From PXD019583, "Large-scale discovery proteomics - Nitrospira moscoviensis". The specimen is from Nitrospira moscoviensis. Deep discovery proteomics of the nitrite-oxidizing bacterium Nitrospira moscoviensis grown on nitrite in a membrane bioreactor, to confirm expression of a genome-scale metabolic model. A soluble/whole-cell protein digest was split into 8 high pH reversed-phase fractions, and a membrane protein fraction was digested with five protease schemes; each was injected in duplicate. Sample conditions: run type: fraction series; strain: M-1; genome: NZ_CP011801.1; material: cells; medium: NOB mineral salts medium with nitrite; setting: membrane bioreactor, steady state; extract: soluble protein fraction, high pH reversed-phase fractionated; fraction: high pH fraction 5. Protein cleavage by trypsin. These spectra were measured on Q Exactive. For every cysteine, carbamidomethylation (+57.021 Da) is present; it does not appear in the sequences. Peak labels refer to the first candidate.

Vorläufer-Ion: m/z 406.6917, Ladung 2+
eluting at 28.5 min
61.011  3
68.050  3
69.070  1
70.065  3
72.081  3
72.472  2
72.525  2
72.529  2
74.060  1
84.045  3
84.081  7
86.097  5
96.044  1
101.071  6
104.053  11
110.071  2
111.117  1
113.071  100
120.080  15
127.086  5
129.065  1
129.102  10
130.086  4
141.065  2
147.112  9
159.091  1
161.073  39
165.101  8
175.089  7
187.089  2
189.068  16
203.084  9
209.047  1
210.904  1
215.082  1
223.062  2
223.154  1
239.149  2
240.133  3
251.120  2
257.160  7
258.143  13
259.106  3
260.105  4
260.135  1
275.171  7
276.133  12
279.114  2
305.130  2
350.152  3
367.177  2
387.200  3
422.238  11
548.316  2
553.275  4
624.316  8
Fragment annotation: 161.073 = a(2), 189.068 = b(2), 120.080 = imm(F), 258.143 = y(2)-NH3, 422.238 = y(3), 104.053 = imm(M), 129.102 = y(1)-H2O, 147.112 = y(1), 624.316 = y(5), 84.081 = imm(K-NH3), 275.171 = y(2), 257.160 = y(2)-H2O, 101.071 = imm(Q), 260.105 = b(3), 553.275 = y(4), 130.086 = y(1)-NH3, 350.152 = internal-AMF, 84.045 = imm(Q-NH3)
Leading candidate: GMAMFQK [0.99]
Mods: none | Calculated mass: 811.3721 Da | Matched intensity: 46% | Backbone bonds with an ion: 5 of 6 | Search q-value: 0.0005 | From protein: Iron-sulfur cluster carrier protein (mrp, A0A0K2GD16) | Residues whose order the peaks leave open: G1-M2